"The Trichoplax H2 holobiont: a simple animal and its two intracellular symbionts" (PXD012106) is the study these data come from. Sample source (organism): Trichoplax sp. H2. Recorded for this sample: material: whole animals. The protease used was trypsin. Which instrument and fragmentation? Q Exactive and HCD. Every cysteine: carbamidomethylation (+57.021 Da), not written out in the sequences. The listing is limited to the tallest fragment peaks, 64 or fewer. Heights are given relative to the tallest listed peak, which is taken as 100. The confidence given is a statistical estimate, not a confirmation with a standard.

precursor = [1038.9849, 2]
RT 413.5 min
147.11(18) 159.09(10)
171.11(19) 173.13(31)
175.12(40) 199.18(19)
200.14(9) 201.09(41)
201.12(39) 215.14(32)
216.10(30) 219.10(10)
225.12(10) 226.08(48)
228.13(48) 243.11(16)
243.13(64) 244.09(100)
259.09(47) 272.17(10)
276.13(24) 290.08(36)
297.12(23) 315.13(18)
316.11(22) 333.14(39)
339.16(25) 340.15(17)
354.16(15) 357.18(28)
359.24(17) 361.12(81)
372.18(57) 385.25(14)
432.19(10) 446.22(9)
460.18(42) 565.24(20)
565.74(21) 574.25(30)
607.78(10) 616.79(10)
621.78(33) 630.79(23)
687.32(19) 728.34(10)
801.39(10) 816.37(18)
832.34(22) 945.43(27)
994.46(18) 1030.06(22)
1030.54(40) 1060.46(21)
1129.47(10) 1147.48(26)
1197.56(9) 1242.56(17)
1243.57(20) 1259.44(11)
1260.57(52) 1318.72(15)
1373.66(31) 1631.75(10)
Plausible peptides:
#1 CEAVKDELDSILEELNEA (99%)
Calculated monoisotopic mass: 2075.9569 Da
Precursor error: -0.8 ppm
Backbone bonds with an ion: 13 of 17
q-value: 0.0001
From protein: Tropomyosin (TRIADDRAFT_51860, B3RL32)
Order not shown by the fragments: C1-E2, K5-E7
Interpreted peaks: int. AV 171.11, int. SI-CO 173.13, int. LN-CO 200.14, y2-H2O 201.09, int. SI 201.12, int. EL-CO 215.14, int. NE-CO 216.10, y2 219.10, int. EL-H2O 225.12, int. NE-H2O 226.08, int. LN 228.13, int. EL 243.13, int. NE 244.09, int. EE 259.09, b2 290.08, y3-H2O 315.13, y3-NH3 316.11, y3 333.14, int. ELN-H2O 339.16, int. LEE-H2O 354.16, int. ELN 357.18, b3 361.12, int. LEE 372.18, a4 432.19, y4 446.22, b4 460.18, b10-H2O++ 565.24, b10-NH3++ 565.74, b10++ 574.25, b11-H2O++ 621.78, b11++ 630.79, b12++ 687.32, b14++ 816.37, b7 832.34, b8 945.43, b17++ 994.46, b9 1060.46, b10-H2O 1129.47, b10 1147.48, b11-H2O 1242.56, b11-H2O isotope 1243.57, b11 1260.57, b12 1373.66, b14 1631.75